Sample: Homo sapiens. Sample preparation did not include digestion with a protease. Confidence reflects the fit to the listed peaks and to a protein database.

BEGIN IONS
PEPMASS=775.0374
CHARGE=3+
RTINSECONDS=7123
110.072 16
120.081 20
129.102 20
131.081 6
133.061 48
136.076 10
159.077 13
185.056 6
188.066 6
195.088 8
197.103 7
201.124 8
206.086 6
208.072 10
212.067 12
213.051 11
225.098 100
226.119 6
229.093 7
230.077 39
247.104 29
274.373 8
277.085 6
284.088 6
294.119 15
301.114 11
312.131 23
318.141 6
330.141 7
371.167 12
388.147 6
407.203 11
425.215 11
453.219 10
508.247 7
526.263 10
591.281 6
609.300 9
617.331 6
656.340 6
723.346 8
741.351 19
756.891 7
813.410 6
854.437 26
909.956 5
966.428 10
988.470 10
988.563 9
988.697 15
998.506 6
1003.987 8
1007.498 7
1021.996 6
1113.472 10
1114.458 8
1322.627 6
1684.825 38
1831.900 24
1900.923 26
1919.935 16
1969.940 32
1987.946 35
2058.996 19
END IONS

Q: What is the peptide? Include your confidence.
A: SHSLTTNIM(ox)EILRGDFSSANN [99%]

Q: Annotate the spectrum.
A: y1 (133.06); y2 (247.10); y3 (318.14); y12 (1322.63); b2 (225.10); b3 (312.13); b4 (425.22); b5 (526.26); b7 (741.35); b8 (854.44); b13^2 (756.89); b15 (1684.83); b16 (1831.90); y2-18 (229.09); y2-17 (230.08); y3-17 (301.11); y4-17 (388.15); b3-18 (294.12); b4-18 (407.20); b5-18 (508.25); b6-18 (609.30); b7-18 (723.35); b17-18 (1900.92); b18-18 (1987.95); b19-18 (2059.00); a2 (197.10); internal SA-28 (131.08); internal SA (159.08); internal SL (201.12); internal M(ox)E (277.09); imm. H (110.07); imm. F (120.08)

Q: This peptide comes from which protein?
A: Fibrinogen alpha chain (FGA, P02671), residues 102 to 122.

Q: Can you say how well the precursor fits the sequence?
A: theoretical_mz=775.0376; error=-0.3 ppm.